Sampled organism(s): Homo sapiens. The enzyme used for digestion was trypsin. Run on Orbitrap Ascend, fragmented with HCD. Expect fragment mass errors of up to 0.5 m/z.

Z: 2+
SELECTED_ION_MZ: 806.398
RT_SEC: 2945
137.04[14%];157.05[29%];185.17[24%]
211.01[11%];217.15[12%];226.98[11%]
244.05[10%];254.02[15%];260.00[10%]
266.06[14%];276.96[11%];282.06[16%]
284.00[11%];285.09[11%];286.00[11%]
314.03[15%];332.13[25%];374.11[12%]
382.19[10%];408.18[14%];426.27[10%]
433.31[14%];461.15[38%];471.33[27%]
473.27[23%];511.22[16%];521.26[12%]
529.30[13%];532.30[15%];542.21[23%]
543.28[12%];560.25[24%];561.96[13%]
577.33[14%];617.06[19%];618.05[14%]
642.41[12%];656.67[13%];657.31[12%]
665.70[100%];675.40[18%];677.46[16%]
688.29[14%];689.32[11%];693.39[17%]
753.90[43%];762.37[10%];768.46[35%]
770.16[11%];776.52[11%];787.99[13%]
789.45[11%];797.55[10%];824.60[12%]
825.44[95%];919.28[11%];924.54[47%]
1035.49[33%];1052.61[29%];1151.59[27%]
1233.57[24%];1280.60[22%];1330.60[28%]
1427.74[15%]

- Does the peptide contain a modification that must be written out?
  Yes, the peptide carries a heavy SILAC label on K15.

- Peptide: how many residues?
  Residues: 15.

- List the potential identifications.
  SPFEVQVGPEAGMQK[+8.0142]
Confidence: very strong

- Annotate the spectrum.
  471.33 [y(4)]; 768.46 [y(7) +PEA]; 825.44 [y(8) +G]; 924.54 [y(9) +V]; 1052.61 [y(10) +Q]; 1151.59 [y(11) +V]; 1280.60 [y(12) +E]; 1427.74 [y(13) +F]; 185.17 [b(2) +SP]; 332.13 [b(3) +F]; 461.15 [b(4) +E]; 560.25 [b(5) +V]; 688.29 [b(6) +Q]; 137.04 [y(1)-H2O]; 1035.49 [y(10)-NH3]; 753.90 [y(14)-H2O++]; 314.03 [b(3)-H2O]; 157.05 [a(2)]; 433.31 [a(4)]; 532.30 [a(5)]; 542.21 [y(5) or b(5)-H2O]; 797.55 [parent-H2O++]